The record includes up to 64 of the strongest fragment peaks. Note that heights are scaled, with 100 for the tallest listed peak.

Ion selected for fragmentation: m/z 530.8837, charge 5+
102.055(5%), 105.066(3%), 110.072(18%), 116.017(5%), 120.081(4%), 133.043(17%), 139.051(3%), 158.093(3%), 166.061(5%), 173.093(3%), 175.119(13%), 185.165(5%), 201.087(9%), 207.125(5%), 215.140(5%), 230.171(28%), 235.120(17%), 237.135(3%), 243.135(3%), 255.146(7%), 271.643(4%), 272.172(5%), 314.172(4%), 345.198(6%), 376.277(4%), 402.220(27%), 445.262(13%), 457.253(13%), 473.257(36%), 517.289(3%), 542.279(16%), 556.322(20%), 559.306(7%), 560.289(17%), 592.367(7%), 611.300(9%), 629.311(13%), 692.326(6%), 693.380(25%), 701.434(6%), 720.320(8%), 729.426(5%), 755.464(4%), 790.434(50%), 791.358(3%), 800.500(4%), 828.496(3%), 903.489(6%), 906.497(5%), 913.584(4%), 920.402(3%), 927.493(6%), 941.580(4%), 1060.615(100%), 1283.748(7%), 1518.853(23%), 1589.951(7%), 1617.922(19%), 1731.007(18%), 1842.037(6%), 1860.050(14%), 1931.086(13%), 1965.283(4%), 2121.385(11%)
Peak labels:
- y(1), 175.119
- y(2), 272.172
- y(4), 457.253
- y(5), 556.322
- y(6), 693.380
- y(7), 790.434
- y(8), 927.493
- y(11), 1518.853
- y(12), 1617.922
- y(13), 1731.007
- y(14), 1860.050
- y(15), 1931.086
- b(1), 345.198
- b(2), 402.220
- b(3), 473.257
- b(4), 560.289
- b(5), 720.320
- b(6), 791.358
- b(7), 920.402
- y(1)-NH3, 158.093
- y(2)-NH3, 255.146
- y(14)-H2O, 1842.037
- b(4)-H2O, 542.279
- a(3), 445.262
- a(5), 692.326
- int AE-CO, 173.093
- int AE, 201.087
- int HP-CO, 207.125
- int EL-CO, 215.140
- int HP, 235.120
- int HV, 237.135
- int EL, 243.135
- int AEL, 314.172
- int SFK(+229.16), 592.367
- int SFK(+229.16)H, 729.426
- imm(E), 102.055
- imm(H), 110.072
- imm(F), 120.081
- imm(C(cam)), 133.043
- intact tag, 230.171
First choice: (+229.16)-DGASC(+57.02)AELVSFK(+229.16)HPHVANPR
Posterior probability: 99%
Alternatives: none close
Chemical formula: C110[13C]8H186N32[15N]2O33S | Calculated mass: 2649.3851 Da | Mass error: -1.1 ppm | Explained intensity: 69% | Backbone bonds with an ion: 16 of 19 | Observed mass: 2649.382 Da

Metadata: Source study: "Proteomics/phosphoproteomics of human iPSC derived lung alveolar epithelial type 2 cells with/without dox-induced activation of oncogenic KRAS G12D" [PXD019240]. Biological source: Homo sapiens. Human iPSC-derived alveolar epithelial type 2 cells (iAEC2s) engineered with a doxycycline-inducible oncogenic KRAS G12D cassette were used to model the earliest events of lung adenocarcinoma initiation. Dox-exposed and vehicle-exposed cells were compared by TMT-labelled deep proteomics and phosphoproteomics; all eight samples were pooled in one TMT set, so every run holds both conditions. Experimental condition: strain: iPSC line with NKX2-1 GFP and SFTPC tdTomato reporters; material: iPSC-derived alveolar epithelial type 2 cells; genotype: doxycycline-inducible KRAS G12D in AAVS1; extract: whole proteome; tmt mix: doxycycline vs vehicle. Digestion of the proteins employed trypsin. Instrument | Q Exactive HF-X. The software merged each recognised isotope cluster into one peak at charge 1.